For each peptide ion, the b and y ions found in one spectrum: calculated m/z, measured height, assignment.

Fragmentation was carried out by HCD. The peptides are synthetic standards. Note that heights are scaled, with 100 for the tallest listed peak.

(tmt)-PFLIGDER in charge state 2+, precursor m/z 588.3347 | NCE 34
175.1190 15 y1
304.1616 100 y2
474.2914 5 b2
476.2100 2 y4
587.3754 12 b3
700.4595 6 b4
702.3781 1 y6
757.4810 2 b5
849.4465 1 y7
872.5079 37 b6
1001.5505 3 b7

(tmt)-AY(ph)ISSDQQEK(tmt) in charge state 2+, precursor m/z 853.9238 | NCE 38
301.2073 47 b1
376.2757 100 y1
505.3183 30 y2
544.2370 43 b2
633.3769 19 y3
657.3210 26 b3
761.4355 46 y4
831.3851 8 b5
876.4624 12 y5
946.4120 58 b6
963.4944 18 y6
1050.5265 34 y7
1074.4706 13 b7
1163.6106 12 y8
1202.5292 9 b8
1331.5718 13 b9
1406.6403 7 y9

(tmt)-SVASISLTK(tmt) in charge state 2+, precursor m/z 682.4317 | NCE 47
317.2022 100 b1
376.2757 32 y1
416.2707 45 b2
477.3234 20 y2
487.3078 41 b3
574.3398 46 b4
590.4075 7 y3
677.4395 11 y4
687.4238 9 b5
774.4559 12 b6
790.5236 2 y5
877.5556 3 y6
887.5400 1 b7
948.5927 2 y7

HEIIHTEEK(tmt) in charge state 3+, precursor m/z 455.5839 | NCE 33
267.1088 39 b2
315.6715 26 b5++
366.1954 11 b6++
368.2079 5 y4++
376.2757 100 y1
380.1928 24 b3
436.7374 16 y5++
493.2769 33 b4
505.3183 55 y2
549.8215 5 y7++
630.3358 5 b5
634.3609 33 y3
735.4086 29 y4

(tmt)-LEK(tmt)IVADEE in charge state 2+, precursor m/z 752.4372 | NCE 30
343.2543 5 b1
471.8231 14 b4++
472.2969 6 b2
521.3572 34 b5++
556.8758 22 b6++
614.3893 100 b7++
678.9106 32 b8++
829.5547 1 b3
942.6389 1 b4
1032.5775 2 y7
1041.7073 2 b5
1161.6200 2 y8

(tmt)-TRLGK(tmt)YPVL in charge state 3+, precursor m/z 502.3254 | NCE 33
132.1019 44 y1
231.1703 17 y2
244.1631 39 b2++
300.7052 6 b3++
328.2231 100 y3
331.2179 11 b1
487.3190 44 b2
491.2864 22 y4
507.8448 28 b5++
587.8791 22 y8++
589.3765 33 b6++
637.9029 17 b7++
687.4371 22 b8++
905.5658 11 y6

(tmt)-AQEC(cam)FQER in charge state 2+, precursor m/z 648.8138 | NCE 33
175.1190 100 y1
301.2073 34 b1
304.1616 9 y2
429.2659 15 b2
558.3085 46 b3
718.3391 60 b4
739.3192 29 y5
865.4075 49 b5
868.3618 10 y6
993.4661 36 b6
996.4203 36 y7
1122.5087 45 b7

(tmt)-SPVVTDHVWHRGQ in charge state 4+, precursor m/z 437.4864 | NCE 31
147.0764 8 y1
317.2022 100 b1
360.1990 10 y3
379.1846 4 y9+++
391.7065 2 y6++
412.2074 3 y10+++
414.2550 6 b2
460.2359 35 y7++
497.2579 26 y4
513.3234 85 b3
517.7494 13 y8++
568.2732 56 y9++
612.3918 6 b4
617.8074 49 y10++
667.3416 3 y11++
683.3372 61 y5
782.4056 22 y6
919.4645 4 y7
1034.4915 3 y8

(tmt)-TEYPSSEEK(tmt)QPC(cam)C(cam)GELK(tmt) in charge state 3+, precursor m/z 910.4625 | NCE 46
331.2179 40 b1
376.2757 39 y1
460.2605 100 b2
489.3598 20 y2
618.4024 5 y3
623.3238 26 b3
675.4238 8 y4
720.3766 2 b4
807.4086 4 b5
819.4248 2 b10++
835.4545 6 y5
894.4406 3 b6
918.4734 2 y11++
995.4852 6 y6
1023.4832 3 b7
1092.5380 12 y7
1152.5258 3 b8

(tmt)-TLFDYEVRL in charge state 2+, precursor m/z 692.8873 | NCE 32
132.1019 1 y1
288.2030 5 y2
331.2179 25 b1
387.2714 91 y3
444.3019 15 b2
516.3140 2 y4
591.3704 11 b3
627.3400 28 b8++
679.3774 78 y5
706.3973 100 b4
794.4043 4 y6
869.4606 12 b5
941.4727 8 y7
998.5032 42 b6
1054.5568 8 y8
1097.5717 6 b7

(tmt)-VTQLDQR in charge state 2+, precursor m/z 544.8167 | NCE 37
175.1190 31 y1
303.1775 100 y2
329.2386 13 b1
430.2863 6 b2
558.3448 14 b3
659.3471 2 y5
671.4290 9 b4
760.3948 9 y6
786.4559 63 b5
914.5145 4 b6

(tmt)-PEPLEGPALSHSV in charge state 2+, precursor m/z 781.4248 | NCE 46
205.1183 4 y2
327.2230 3 b1
342.1772 15 y3
429.2092 4 y4
456.2656 100 b2
553.3184 21 b3
666.4024 31 b4
795.4450 33 b5
852.4664 55 b6
949.5192 5 b7
1020.5563 15 b8
1133.6404 3 b9
1220.6724 2 b10

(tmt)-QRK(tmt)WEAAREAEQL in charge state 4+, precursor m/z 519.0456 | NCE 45
132.1019 100 y1
257.6686 24 b2++
260.1605 5 y2
291.2008 5 b3+++
358.2288 38 b1
396.2414 51 b5+++
419.9204 16 b6+++
436.2975 8 b3++
443.5995 22 b7+++
495.6332 32 b8+++
514.3299 16 b2
538.6474 30 b9+++
562.3264 22 b10+++
593.8585 27 b5++
605.3406 76 b11+++
629.3770 54 b6++
648.0268 11 b12+++
664.8956 43 b7++
887.4581 11 y8

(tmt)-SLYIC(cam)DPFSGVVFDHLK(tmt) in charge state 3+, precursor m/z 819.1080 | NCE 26
313.7130 39 y3++
317.2022 11 b1
371.2265 12 y4++
376.2757 100 y1
430.2863 13 b2
444.7607 24 y5++
489.3598 64 y2
494.2949 30 y6++
543.8291 6 y7++
593.3496 31 b3
615.8558 16 y9++
626.4187 49 y3
706.4337 40 b4
737.9164 47 y11++
741.4457 35 y4